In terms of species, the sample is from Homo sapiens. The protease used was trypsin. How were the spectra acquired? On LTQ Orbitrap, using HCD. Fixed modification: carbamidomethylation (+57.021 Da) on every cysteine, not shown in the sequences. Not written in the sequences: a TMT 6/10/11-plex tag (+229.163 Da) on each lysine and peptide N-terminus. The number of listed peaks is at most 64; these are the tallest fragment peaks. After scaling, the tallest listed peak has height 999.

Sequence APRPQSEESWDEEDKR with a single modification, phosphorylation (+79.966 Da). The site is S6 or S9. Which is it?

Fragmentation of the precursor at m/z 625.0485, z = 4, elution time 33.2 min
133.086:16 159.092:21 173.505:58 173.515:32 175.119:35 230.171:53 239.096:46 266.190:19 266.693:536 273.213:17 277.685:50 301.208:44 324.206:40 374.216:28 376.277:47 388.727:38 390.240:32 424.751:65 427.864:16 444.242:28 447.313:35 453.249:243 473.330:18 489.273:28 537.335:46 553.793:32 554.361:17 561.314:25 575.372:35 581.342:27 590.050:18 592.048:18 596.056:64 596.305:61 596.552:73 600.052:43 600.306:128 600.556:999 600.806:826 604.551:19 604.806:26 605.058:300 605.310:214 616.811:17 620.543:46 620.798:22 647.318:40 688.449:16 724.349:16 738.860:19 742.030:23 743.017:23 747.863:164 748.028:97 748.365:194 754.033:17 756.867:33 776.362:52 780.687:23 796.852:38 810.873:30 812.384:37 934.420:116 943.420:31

So it is S6: APRPQS[+79.9663]EESWDEEDKR. A fit to y8++ at 647.318 and y10++ at 776.362 is obtained with S6 and not with S9.

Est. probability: 0.99
Ions assigned: 159.092 [immonium W]; 175.119 [y1]; 230.171 [cleaved tag]; 266.693 [y2++]; 273.213 [a1]; 277.685 [b3++]; 301.208 [b1]; 324.206 [y3++]; 388.727 [y4++]; 390.240 [b5++]; 424.751 [b6-H3PO4++]; 444.242 [y5-H2O++]; 453.249 [y5++]; 489.273 [b7-H3PO4++]; 537.335 [b3-NH3]; 553.793 [b8-H3PO4++]; 554.361 [b3]; 600.556 [precursor-H3PO4++++]; 600.806 [precursor-H3PO4++++ 13C]; 620.543 [precursor-H2O++++]; 620.798 [precursor-NH3++++]; 647.318 [y8++]; 747.863 [b11-H3PO4++]; 748.365 [b11-H3PO4++ 13C]; 776.362 [y10++]; 796.852 [b11++]; 810.873 [y11-H3PO4++]; 812.384 [b12-H3PO4++]; 934.420 [b14-H3PO4++]